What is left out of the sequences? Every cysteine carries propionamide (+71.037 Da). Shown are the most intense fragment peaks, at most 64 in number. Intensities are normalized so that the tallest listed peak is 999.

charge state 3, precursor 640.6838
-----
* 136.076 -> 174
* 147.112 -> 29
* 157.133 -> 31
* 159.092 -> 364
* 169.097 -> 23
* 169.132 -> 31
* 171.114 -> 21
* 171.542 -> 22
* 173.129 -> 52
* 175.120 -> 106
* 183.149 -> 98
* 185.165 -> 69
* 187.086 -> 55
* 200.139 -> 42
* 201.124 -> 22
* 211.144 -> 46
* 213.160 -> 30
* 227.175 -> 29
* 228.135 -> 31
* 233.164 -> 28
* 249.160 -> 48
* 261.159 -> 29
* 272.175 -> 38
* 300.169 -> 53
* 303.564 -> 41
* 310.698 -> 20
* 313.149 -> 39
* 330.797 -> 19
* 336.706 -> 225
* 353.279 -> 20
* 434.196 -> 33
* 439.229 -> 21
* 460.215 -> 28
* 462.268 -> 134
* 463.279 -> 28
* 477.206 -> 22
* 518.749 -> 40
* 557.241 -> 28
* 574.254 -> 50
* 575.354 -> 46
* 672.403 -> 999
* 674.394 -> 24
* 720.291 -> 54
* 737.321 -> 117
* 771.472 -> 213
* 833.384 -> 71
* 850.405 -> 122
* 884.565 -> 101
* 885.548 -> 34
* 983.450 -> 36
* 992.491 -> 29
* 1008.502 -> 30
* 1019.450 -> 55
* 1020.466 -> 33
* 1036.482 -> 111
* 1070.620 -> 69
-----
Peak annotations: 175.120 = y1 +R; 462.268 = y4 +SSI; 575.354 = y5 +I; 672.403 = y6 +P; 336.706 = y6 2+; 771.472 = y7 +V; 884.565 = y8 +I; 1070.620 = y9 +W; 313.149 = b3 +PSQ; 460.215 = b4 +F; 574.254 = b5 +N; 737.321 = b6 +Y; 850.405 = b7 +L; 1036.482 = b8 +W; 557.241 = b5-NH3; 720.291 = b6-NH3; 833.384 = b7-NH3; 1019.450 = b8-NH3; 173.129 = internal-IS-CO; 183.149 = internal-PI-CO; 185.165 = internal-IV-CO; 201.124 = internal-IS; 211.144 = internal-PI; 213.160 = internal-IV; 272.175 = internal-LW-CO; 300.169 = internal-LW; 477.206 = internal-SQFN; 136.076 = imm Y; 159.092 = imm W
First choice: PSQFNYLWIVPISSIR
Certainty: almost certain, 99%
Other candidates: -
Modified residues: none; Chemical formula: C92H138N22O23; Error: -0.5 ppm; Explained intensity: 81%; Bond coverage: 11 of 15; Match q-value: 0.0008; Protein match: Aminopeptidase N (ANPEP, P79098); Observed mass: 1919.030 Da

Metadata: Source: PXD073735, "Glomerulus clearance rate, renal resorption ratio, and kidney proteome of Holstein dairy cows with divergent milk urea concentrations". Source species: Bos taurus. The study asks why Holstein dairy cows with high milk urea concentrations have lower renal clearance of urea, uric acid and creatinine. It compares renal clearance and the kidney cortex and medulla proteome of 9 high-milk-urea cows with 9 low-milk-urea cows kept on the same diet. Enzyme: trypsin. Instrument | Q Exactive HF.